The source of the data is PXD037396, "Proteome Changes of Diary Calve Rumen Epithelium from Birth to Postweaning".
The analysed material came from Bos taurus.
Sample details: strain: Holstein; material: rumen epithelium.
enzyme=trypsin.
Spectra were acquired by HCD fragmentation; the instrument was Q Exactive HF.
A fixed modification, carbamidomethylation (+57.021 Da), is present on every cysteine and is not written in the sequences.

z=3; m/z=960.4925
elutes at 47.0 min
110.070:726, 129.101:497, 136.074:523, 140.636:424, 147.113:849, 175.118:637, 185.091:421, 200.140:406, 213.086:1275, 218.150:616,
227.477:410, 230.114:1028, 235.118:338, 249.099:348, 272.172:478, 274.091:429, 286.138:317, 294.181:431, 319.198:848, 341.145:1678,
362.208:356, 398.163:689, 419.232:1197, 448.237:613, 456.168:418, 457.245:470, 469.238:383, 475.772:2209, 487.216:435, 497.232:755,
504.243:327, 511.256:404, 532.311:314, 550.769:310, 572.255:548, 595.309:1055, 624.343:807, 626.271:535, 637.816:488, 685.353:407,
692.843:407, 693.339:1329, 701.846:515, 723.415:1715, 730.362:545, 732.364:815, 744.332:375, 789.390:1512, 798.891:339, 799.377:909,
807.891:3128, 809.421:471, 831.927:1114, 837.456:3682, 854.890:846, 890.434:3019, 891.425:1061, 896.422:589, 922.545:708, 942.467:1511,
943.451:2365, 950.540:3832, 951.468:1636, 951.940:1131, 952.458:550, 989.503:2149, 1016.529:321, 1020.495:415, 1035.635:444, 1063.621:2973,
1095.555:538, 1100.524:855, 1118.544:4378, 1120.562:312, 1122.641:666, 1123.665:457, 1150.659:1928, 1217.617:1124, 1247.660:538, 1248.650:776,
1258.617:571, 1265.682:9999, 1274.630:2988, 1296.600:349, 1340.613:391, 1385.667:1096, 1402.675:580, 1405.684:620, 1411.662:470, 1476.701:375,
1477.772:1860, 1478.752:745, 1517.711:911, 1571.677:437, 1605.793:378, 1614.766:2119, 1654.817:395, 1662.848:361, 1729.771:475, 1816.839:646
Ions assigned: 147.113 [y1 +K] | 218.150 [y2 +A] | 319.198 [y3 +T] | 448.237 [y4 +E] | 595.309 [y5 +F] | 732.364 [y6 +H] | 789.390 [y7 +G] | 890.434 [y8 +T] | 989.503 [y9 +V] | 1118.544 [y10 +E] | 1217.617 [y11 +V] | 1274.630 [y12 +G] | 637.816 [y12 2+] | 1402.675 [y13 +Q] | 701.846 [y13 2+] | 1517.711 [y14 +D] | 1614.766 [y15 +P] | 807.891 [y15 2+] | 1729.771 [y16 +D] | 1816.839 [y17 +S] | 511.256 [b4] | 624.343 [b5 +L] | 723.415 [b6 +V] | 362.208 [b6 2+] | 837.456 [b7 +N] | 419.232 [b7 2+] | 950.540 [b8 +L] | 475.772 [b8 2+] | 1063.621 [b9 +L] | 532.311 [b9 2+] | 1150.659 [b10 +S] | 1265.682 [b11 +D] | 1477.772 [b13 +PD] | 1605.793 [b14 +Q] | 1662.848 [b15 +G] | 831.927 [b15 2+] | 129.101 [y1-H2O] | 200.140 [y2-H2O] | 1100.524 [y10-H2O] | 550.769 [y10-H2O 2+] | 1385.667 [y13-NH3] | 692.843 [y13-H2O 2+] | 693.339 [y13-NH3 2+] | 798.891 [y15-H2O 2+] | 799.377 [y15-NH3 2+] | 1247.660 [b11-H2O] | 1248.650 [b11-NH3] | 922.545 [a8] | 185.091 [int DP-CO] | 213.086 [int DP] | 286.138 [int GVE] | 341.145 [int PDQ] | 398.163 [int PDQG] | 456.168 [int DPDQ] | 497.232 [int PDQGV] | 110.070 [imm. H]
Likeliest peptide: RPQELVNLLSDPDQGVEVTGHFETAK
How sure: secure
Bond coverage: 22 of 25
Precursor neutral mass: 2878.456 Da
Order not shown by the fragments: R1-E4